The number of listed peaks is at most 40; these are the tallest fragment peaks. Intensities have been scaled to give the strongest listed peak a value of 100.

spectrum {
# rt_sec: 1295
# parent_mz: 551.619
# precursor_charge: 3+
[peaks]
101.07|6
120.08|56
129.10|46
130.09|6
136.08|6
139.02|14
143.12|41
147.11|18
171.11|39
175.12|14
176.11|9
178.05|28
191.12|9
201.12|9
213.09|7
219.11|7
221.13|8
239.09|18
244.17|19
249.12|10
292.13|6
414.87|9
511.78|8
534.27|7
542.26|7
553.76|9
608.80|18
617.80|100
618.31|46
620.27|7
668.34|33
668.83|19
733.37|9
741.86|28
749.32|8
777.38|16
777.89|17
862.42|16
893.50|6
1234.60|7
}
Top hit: VAFTPDEEIGRGPHK - almost certain
PTMs: none
Calculated mass: 1651.8318 Da
Matched intensity: 63%
Protein: Peptidase T (pepT, P55179)
Position in protein: 170-184
Observed mass: 1651.835 Da
Residues whose order the peaks leave open: P5-D6, E8-G12, P13-H14
Ions assigned: y11^2 at 617.80 | immonium F at 120.08 | y1-H2O at 129.10 | a2 at 143.12 | b2 at 171.11 | y12^2 at 668.34 | y13^2 at 741.86 | y1 at 147.11 | y11-H2O^2 at 608.80 | y14^2 at 777.38 | internal FT at 249.12 | y13-NH3^2 at 733.37 | y3^2 at 191.12 | internal FT-CO at 221.13 | y9^2 at 511.78 | y11 at 1234.60 | internal PD at 213.09 | internal AF at 219.11 | y1-NH3 at 130.09 | y8 at 893.50

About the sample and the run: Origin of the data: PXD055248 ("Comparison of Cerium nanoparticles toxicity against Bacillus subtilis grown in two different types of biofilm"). In terms of species, the sample is from Bacillus subtilis. Sample conditions: strain: NCIB3610. Proteolysis: trypsin. Mass spectrometer used: Q Exactive.